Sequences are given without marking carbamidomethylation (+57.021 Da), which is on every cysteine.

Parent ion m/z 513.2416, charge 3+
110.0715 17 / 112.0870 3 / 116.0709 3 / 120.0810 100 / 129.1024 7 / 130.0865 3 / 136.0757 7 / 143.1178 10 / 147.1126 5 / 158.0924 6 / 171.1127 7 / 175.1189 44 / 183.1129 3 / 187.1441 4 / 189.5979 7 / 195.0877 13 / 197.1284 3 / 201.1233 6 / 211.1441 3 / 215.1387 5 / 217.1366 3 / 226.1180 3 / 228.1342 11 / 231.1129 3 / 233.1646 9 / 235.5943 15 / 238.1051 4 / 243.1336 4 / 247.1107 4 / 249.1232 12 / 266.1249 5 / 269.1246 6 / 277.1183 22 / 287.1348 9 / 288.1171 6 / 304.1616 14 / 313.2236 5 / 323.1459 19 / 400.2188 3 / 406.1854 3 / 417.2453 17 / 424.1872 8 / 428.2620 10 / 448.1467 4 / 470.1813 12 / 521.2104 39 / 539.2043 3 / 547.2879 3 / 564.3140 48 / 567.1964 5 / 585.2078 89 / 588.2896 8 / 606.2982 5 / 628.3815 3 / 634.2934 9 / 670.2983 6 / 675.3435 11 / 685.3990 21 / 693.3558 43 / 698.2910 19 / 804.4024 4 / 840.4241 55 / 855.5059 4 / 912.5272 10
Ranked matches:
  HGAGM[Oxidation]DLFEFIER (confidence 0.99)
Mods: oxidation on M5 | Calculated monoisotopic mass: 1536.7031 Da | Explained intensity: 77% | Backbone bonds with an ion: 11 of 12 | Order not shown by the fragments: H1-G2
Marked peaks:
175.1189  y1
304.1616  y2
417.2453  y3
564.3140  y4
693.3558  y5
840.4241  y6
195.0877  b2
266.1249  b3
323.1459  b4
470.1813  b5
235.5943  b5++
585.2078  b6
698.2910  b7
158.0924  y1-NH3
287.1348  y2-NH3
400.2188  y3-NH3
547.2879  y4-NH3
675.3435  y5-H2O
406.1854  b5-CH4SO
521.2104  b6-CH4SO
567.1964  b6-H2O
634.2934  b7-CH4SO
670.2983  a7
215.1387  IE-CO internal
243.1336  IE internal
249.1232  FE-CO internal
277.1183  FE internal
424.1872  FEF internal
110.0715  imm H
112.0870  imm R-NH3
120.0810  imm F

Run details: The study's record names Spodoptera frugiperda and Trichoplusia ni. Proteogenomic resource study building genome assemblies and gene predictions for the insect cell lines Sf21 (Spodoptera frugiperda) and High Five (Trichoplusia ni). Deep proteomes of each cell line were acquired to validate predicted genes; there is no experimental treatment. Sample details: strain: Sf21; material: cells; extract: tryptic peptides, high pH reversed-phase prefractionated; method: MaxQuant Andromeda peak list, HCD FTMS. Digestion was done with trypsin. The software merged each recognised isotope cluster into one peak at charge 1.